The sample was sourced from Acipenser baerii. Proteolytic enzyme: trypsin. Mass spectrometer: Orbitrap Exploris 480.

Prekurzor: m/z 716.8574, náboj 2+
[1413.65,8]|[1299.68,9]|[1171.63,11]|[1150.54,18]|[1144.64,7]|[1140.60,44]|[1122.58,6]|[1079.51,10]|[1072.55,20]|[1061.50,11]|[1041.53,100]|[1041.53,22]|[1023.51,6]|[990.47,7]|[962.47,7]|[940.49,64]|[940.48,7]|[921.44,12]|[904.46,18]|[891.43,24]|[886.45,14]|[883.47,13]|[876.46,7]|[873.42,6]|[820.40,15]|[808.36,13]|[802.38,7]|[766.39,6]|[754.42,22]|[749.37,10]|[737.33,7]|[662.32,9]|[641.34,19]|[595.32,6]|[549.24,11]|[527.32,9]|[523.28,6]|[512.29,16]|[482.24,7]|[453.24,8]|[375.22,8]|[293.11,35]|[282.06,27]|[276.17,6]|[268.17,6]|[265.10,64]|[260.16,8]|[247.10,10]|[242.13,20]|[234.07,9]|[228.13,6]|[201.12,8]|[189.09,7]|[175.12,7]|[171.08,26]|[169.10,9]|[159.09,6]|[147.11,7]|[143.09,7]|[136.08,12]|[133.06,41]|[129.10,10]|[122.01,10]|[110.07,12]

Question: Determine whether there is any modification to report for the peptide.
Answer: No, there is none to report.

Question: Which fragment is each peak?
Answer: H immonium at 110.07, Y immonium at 136.08, y1 at 175.12, y2 at 276.17, b2 at 293.11, y4 at 512.29, y5 at 641.34, y6 at 754.42, y7 at 883.47, y8 at 940.49, y9 at 1041.53, y10-H2O at 1122.58, y10 at 1140.60

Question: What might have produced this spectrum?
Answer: EYVTGEIEHVTR
Est. probability: 0.99
Also possible: none close

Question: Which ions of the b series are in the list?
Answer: b2.